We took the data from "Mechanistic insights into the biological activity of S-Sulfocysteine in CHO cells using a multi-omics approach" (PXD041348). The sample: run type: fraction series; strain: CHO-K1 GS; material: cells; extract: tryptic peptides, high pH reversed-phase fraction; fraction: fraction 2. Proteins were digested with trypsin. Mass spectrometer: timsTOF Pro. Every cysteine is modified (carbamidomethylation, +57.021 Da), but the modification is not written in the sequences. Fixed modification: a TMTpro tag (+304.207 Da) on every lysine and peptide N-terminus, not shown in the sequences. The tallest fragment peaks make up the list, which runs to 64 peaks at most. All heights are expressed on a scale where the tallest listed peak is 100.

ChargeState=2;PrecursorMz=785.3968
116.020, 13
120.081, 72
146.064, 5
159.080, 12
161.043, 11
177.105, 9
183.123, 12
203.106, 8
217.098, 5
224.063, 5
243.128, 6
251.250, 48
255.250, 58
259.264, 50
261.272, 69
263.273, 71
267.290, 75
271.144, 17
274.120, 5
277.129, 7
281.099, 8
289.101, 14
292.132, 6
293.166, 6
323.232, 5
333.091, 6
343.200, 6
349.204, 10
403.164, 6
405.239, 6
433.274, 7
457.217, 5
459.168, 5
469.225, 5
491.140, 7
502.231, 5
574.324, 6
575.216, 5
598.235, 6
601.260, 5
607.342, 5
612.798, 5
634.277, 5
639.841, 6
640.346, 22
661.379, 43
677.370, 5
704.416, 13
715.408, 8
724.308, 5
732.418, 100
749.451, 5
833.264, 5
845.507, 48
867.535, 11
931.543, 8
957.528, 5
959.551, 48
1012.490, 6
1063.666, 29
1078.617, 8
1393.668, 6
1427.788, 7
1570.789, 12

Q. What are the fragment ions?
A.
| m/z | ion |
|---|---|
| 292.132 | y2+ |
| 433.274 | b1+ |
| 661.379 | b3+ |
| 732.418 | b4+ |
| 845.507 | b5+ |
| 959.551 | b6+ |
| 274.120 | y2-H2O+ |
| 120.081 | Imm-F |

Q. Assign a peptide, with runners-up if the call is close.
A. QVEAINFGDCL (prob. 0.98)